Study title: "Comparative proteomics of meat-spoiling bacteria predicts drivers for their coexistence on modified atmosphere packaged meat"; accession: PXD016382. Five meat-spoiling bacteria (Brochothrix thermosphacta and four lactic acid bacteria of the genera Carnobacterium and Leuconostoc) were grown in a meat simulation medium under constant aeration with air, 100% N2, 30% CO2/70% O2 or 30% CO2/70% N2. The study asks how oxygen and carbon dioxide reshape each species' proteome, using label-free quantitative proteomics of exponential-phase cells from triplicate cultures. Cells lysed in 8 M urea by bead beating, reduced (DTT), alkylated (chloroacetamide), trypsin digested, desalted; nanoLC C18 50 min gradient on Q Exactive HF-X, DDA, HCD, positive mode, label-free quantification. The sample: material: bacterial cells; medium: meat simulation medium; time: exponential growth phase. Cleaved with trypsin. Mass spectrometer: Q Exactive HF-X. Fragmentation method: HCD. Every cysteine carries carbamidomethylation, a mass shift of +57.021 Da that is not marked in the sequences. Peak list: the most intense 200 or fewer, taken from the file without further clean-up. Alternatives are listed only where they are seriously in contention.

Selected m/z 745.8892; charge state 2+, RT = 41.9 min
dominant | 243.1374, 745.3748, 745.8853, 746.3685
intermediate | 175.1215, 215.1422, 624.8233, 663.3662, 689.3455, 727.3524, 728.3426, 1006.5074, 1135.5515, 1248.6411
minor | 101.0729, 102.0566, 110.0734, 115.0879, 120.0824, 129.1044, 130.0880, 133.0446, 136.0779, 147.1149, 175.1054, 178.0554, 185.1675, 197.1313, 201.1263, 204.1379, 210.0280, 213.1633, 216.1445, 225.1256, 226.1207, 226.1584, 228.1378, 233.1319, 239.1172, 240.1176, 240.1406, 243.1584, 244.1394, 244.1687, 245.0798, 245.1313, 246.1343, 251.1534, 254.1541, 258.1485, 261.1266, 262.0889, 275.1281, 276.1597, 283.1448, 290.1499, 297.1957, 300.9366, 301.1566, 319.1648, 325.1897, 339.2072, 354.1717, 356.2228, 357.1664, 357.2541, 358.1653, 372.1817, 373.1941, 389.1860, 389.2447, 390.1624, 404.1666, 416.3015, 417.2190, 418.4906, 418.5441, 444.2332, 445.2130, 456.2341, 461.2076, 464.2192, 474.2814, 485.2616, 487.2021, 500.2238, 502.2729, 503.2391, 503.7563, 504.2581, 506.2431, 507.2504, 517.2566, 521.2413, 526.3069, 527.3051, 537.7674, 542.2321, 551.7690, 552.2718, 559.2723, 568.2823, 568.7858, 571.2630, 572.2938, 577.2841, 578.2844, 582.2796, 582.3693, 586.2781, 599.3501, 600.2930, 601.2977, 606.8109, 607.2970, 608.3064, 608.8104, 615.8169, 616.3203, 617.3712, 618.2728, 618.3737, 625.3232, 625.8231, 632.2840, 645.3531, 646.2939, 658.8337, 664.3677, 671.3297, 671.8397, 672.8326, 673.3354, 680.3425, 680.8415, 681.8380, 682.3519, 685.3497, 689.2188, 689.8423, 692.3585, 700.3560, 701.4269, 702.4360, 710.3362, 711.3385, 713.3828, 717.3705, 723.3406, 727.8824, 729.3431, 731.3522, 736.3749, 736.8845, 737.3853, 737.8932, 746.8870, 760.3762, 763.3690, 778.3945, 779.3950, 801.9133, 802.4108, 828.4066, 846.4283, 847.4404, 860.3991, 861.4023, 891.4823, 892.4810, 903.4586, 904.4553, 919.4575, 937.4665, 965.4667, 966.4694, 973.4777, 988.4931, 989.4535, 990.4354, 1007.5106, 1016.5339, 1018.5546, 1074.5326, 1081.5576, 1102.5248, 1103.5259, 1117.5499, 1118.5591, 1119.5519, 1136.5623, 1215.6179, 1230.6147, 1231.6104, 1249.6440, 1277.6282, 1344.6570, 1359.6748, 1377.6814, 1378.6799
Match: IELEDIDHHLEK
Estimated confidence: very high, 99%
Runners-up: none in contention
PTMs: none | Chemical formula: C65H103N17O23 | Error: +15.1 ppm | Bond coverage: 11 of 11 | Stretches of unproven order: none
Fragment assignments: immonium E 102.0566 | immonium H 110.0734 | y1-H2O 129.1044 | y1-NH3 130.0880 | y1 147.1149 | a2 215.1422 | a2+i 216.1445 | b2-H2O 225.1256 | b2 243.1374 | b2+i 244.1394 | int. ED 245.0798 | int. HL 251.1534 | y2-H2O 258.1485 | int. HH 275.1281 | y2 276.1597 | int. ELE-H2O 354.1717 | b3 356.2228 | int. LED 358.1653 | int. ELE 372.1817 | y3 389.2447 | b4 485.2616 | int. IDHH 503.2391 | y8^2 503.7563 | y8^2+i 504.2581 | int. HHLE 517.2566 | y4 526.3069 | y4+i 527.3051 | b9^2 551.7690 | b9^2+i 552.2718 | y9-H2O^2 559.2723 | y9^2 568.2823 | y9^2+i 568.7858 | b5-H2O 582.2796 | b5 600.2930 | b5+i 601.2977 | b10^2 608.3064 | b10^2+i 608.8104 | y10-H2O^2 615.8169 | y10-H2O^2+i 616.3203 | y10^2 624.8233 | y10^2+i 625.3232 | y10^2+2i 625.8231 | y5-H2O 645.3531 | y5 663.3662 | y5+i 664.3677 | b11^2 672.8326 | b11^2+i 673.3354 | y11-H2O^2 680.3425 | y11-H2O^2+i 680.8415 | y11^2 689.3455 | y11^2+i 689.8423 | b6 713.3828 | prec-H2O^2 736.8845 | prec-H2O^2+i 737.3853 | prec-H2O^2+2i 737.8932 | prec^2 745.8853 | y6-H2O 760.3762 | y6 778.3945 | y6+i 779.3950 | b7 828.4066 | y7 891.4823 | y7+i 892.4810 | b8 965.4667 | b8+i 966.4694 | y8-H2O 988.4931 | y8 1006.5074 | y8+i 1007.5106 | a9 1074.5326 | b9 1102.5248 | b9+i 1103.5259 | y9-H2O 1117.5499 | y9-H2O+i 1118.5591 | y9 1135.5515 | y9+i 1136.5623 | b10 1215.6179 | y10-H2O 1230.6147 | y10-H2O+i 1231.6104 | y10 1248.6411 | y10+i 1249.6440 | b11 1344.6570 | y11-H2O 1359.6748 | y11 1377.6814 | y11+i 1378.6799